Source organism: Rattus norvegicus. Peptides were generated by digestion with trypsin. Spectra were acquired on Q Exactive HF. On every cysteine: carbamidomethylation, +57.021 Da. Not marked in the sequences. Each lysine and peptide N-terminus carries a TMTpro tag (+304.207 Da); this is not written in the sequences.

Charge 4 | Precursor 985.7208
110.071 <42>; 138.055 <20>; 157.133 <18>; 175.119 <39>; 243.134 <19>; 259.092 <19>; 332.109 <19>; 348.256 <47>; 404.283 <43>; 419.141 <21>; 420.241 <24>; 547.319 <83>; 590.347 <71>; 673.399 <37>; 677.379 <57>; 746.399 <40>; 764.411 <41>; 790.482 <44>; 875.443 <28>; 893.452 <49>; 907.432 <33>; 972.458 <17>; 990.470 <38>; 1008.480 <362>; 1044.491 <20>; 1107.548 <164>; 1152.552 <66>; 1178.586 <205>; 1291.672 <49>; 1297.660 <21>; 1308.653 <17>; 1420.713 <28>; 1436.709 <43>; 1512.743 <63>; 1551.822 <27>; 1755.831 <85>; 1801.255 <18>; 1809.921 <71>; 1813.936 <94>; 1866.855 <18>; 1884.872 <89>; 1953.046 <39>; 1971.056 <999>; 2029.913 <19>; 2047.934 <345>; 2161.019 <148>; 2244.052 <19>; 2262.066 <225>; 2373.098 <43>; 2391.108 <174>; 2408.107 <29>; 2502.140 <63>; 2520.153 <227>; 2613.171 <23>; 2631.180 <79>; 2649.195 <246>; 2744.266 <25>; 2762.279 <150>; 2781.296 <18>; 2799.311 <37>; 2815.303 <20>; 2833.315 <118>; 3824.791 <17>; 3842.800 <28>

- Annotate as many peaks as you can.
  175.119 y1; 547.319 y5; 1152.552 y10; 1308.653 y11; 1512.743 y13; 1755.831 y15; 1884.872 y16; 2047.934 y17; 2161.019 y18; 2262.066 y19; 2391.108 y20; 2520.153 y21; 2649.195 y22; 2762.279 y23; 2833.315 y24; 404.283 b1; 590.347 b3; 677.379 b4; 764.411 b5; 893.452 b6; 1008.480 b7; 1107.548 b8; 1178.586 b9; 1291.672 b10; 1420.713 b11; 1866.855 y16-H2O; 2029.913 y17-H2O; 2244.052 y19-H2O; 2373.098 y20-H2O; 2502.140 y21-H2O; 2631.180 y22-H2O; 2744.266 y23-H2O; 2815.303 y24-H2O; 746.399 b5-H2O; 875.443 b6-H2O; 990.470 b7-H2O; 243.134 internal-LE; 259.092 internal-EE; 332.109 internal-SED; 419.141 internal-SSED

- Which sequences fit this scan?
    VGESSEDVALEEETIYENEGFRPYTEDTLSAR: very high, 99%

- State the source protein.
  SH3 and PX domains 2A (Sh3pxd2a, A0ABK0LP68), residues 604 to 635.

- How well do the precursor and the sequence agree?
  The theoretical value, m/z 985.7199, yields a relative error of +0.9 ppm.

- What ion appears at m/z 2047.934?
  Assignment for m/z 2047.934: y17, i.e. the last 17 residues (YENEGFRPYTEDTLSAR), charge 1+.